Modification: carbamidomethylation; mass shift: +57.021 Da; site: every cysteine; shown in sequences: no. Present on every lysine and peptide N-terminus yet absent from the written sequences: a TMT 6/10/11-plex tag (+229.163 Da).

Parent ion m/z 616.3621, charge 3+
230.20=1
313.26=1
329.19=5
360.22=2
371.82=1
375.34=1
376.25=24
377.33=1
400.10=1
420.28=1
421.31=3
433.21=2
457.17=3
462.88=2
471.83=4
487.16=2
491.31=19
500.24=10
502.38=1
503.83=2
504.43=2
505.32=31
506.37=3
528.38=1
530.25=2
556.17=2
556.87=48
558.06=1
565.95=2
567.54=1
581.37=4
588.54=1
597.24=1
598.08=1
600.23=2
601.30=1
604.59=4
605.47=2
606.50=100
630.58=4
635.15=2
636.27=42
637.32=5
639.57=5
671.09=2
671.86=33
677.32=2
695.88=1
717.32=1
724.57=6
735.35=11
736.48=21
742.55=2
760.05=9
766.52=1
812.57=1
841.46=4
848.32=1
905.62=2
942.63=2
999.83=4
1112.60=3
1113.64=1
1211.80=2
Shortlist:
- ALQEAVTGLVMEK, probability 99%
Matched intensity: 79% | Bond coverage: 7 of 12 | Organism: Paratrimastix pyriformis
Interpreted peaks: y1 (376.25), y2 (505.32), y3 (636.27), y4 (735.35), y7++ (503.83), b6 (841.46), b6++ (421.31), b7++ (471.83), b8++ (500.24), b9 (1112.60), b9++ (556.87), b10++ (606.50), b11++ (671.86), b12++ (736.48), b7-H2O++ (462.88), b8-H2O++ (491.31), y1 13C (377.33), y2 13C (506.37), y3 13C (637.32), b9 13C (1113.64)

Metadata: Organism of origin: Paratrimastix pyriformis. The sample: material: cells; tmt channels: differential centrifugation subcellular fractions (LOPIT). Peptides were produced with trypsin as the protease. These are CID spectra acquired on Orbitrap Fusion. The fragment scans are low resolution (about ±0.5 m/z).